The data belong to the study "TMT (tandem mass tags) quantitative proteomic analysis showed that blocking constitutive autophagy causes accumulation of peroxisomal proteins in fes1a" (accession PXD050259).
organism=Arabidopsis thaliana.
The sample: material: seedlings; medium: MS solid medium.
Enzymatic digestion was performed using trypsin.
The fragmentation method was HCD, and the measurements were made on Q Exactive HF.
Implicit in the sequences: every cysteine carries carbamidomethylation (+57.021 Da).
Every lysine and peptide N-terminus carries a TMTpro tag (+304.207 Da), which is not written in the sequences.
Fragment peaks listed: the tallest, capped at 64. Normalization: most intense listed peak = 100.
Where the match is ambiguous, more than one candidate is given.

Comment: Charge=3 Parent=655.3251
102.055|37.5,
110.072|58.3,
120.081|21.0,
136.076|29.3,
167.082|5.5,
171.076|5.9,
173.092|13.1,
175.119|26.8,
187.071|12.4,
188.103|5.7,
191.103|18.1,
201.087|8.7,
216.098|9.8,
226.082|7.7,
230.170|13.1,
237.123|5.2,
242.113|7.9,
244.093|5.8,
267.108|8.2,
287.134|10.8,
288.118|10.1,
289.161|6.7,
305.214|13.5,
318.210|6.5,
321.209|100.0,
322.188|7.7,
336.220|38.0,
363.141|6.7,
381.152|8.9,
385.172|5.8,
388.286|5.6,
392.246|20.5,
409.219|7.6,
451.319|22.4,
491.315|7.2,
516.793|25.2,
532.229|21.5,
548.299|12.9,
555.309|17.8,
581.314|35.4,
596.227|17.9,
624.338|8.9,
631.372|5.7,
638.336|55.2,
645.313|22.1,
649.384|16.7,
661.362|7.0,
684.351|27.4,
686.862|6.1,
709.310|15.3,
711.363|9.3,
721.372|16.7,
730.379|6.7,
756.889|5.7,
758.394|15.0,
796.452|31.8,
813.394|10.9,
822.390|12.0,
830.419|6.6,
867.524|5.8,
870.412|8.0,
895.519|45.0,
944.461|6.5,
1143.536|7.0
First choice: SVGTFVHENPSAENTA
P(correct): 99%
Chemical formula: C78[13C]7H131N21[15N]2O30
Precursor mass error: -3.7 ppm
Cleavages seen: 12 of 15
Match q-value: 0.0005
Observed mass: 1962.953 Da
Peak labels:
| m/z | ion |
|---|---|
| 102.055 | immonium E |
| 110.072 | immonium H |
| 120.081 | immonium F |
| 173.092 | y(2)-H2O |
| 191.103 | y(2) |
| 287.134 | y(3)-H2O |
| 288.118 | y(3)-NH3 |
| 305.214 | cleaved tag |
| 363.141 | int(HEN-H2O) |
| 381.152 | int(HEN) |
| 385.172 | int(PSAE) |
| 392.246 | b(1) |
| 491.315 | b(2) |
| 516.793 | b(7)(2+) |
| 581.314 | b(8)(2+) |
| 631.372 | b(4)-H2O |
| 638.336 | b(9)(2+) |
| 649.384 | b(4) |
| 686.862 | b(10)(2+) |
| 721.372 | b(11)-H2O(2+) |
| 730.379 | b(11)(2+) |
| 756.889 | b(12)-H2O(2+) |
| 796.452 | b(5) |
| 830.419 | b(13)(2+) |
| 867.524 | a(6) |
| 895.519 | b(6) |